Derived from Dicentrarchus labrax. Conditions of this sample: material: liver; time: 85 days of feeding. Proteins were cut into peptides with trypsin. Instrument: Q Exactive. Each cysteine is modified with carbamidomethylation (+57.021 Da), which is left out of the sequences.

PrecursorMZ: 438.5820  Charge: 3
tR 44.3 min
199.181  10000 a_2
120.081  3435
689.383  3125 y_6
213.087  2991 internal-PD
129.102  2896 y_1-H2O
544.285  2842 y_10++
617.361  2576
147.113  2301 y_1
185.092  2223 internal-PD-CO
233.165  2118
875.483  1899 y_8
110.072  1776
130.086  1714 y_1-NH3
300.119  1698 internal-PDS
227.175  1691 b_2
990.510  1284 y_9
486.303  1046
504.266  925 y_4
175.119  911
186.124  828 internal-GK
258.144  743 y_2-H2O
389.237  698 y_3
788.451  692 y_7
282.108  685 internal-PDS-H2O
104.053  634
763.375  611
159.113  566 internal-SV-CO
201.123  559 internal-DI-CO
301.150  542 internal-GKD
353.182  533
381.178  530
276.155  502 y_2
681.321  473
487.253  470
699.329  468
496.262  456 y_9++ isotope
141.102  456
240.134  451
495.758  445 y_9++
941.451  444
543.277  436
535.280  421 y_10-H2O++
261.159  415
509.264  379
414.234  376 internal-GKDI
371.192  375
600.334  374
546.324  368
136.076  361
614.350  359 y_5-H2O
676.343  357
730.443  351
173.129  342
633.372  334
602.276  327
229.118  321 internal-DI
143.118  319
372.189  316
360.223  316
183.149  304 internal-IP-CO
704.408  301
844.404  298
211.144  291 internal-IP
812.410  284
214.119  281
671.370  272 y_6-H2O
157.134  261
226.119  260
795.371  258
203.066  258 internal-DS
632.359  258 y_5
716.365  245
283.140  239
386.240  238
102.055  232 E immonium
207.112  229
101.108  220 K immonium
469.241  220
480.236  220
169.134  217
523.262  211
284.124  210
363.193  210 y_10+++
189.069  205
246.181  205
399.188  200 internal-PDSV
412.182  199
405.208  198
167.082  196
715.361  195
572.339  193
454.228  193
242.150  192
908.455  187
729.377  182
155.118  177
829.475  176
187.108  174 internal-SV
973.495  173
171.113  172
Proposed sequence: LIPDSVGKDIEK, near certain
Elemental formula: C58H100N14O20 | Calculated mass: 1312.7238 Da | Backbone bonds with an ion: 10 of 11 | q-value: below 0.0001 | From protein: Small ribosomal subunit protein eS1 (RPS3A, A0A8C4I3I6) | Protein positions: 188-199